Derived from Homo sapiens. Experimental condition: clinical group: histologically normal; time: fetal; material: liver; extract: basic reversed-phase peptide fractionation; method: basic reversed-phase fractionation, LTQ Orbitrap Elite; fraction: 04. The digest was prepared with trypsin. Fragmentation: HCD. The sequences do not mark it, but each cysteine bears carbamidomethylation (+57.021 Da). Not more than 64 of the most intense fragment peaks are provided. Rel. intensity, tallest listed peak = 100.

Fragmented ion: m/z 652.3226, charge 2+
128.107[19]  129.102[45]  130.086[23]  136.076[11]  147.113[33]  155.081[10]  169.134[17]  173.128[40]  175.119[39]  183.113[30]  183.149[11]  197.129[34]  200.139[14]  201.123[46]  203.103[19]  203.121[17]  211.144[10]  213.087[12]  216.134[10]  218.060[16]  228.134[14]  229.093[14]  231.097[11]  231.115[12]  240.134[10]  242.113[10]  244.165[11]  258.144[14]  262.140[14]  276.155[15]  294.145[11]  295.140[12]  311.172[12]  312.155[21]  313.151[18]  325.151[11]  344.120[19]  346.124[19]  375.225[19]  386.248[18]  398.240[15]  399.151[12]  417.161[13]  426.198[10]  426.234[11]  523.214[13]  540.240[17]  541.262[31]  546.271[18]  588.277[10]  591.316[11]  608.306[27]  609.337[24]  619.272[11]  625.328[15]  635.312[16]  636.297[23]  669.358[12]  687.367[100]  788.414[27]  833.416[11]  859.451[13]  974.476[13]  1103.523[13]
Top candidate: VTQ(deam)DATPGSALDK [99%]
Backbone bonds with an ion: 8 of 12
Species: Homo sapiens
Order taken from the database: V1-T2, P7-A10
Explained peaks: 129.102 -> y1-18, 130.086 -> y1-17, 147.113 -> y1, 173.128 -> a2, 183.113 -> b2-18, 201.123 -> b2, 242.113 -> PGS internal, 262.140 -> y2, 312.155 -> b3-18, 313.151 -> PGSA internal, 346.124 -> TQ(deam)D internal, 375.225 -> y3, 417.161 -> TQ(deam)DA internal, 426.234 -> PGSAL internal, 541.262 -> PGSALD internal, 669.358 -> y7-18, 687.367 -> y7, 788.414 -> y8, 859.451 -> y9, 974.476 -> y10, 1103.523 -> y11